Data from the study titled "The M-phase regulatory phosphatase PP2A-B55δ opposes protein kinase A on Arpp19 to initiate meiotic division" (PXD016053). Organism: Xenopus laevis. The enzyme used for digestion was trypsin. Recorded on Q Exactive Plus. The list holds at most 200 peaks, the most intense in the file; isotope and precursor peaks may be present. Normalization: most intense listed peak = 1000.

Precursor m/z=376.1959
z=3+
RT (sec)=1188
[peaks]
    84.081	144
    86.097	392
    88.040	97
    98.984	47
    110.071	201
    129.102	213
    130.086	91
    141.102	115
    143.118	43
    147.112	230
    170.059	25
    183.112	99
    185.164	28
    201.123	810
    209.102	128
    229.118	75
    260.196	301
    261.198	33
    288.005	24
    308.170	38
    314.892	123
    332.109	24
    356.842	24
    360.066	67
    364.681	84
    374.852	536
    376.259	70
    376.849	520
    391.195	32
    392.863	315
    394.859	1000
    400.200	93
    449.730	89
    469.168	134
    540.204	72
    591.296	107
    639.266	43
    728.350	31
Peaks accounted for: 147.11 -> y1; 260.20 -> y2; 591.30 -> y5; 728.35 -> y6; 364.68 -> y6(2+); 400.20 -> y7(2+); 449.73 -> y8(2+); 229.12 -> b2; 129.10 -> y1-H2O; 130.09 -> y1-NH3; 391.20 -> y7-H2O(2+); 88.04 -> a1; 201.12 -> a2; 209.10 -> AH internal; 308.17 -> VAH internal; 332.11 -> SED internal; 469.17 -> HSED internal; 84.08 -> imm. K-NH3; 86.10 -> imm. L/I; 110.07 -> imm. H; 261.20 -> y2+i
Top hit: DLVAHSEDLK
Reliability: 99%
Close rivals: none
Mods: none
Elemental formula: C48H79N13O18
Cleavages seen: 6 of 9
Stretches of unproven order: D1-L2, S6-D8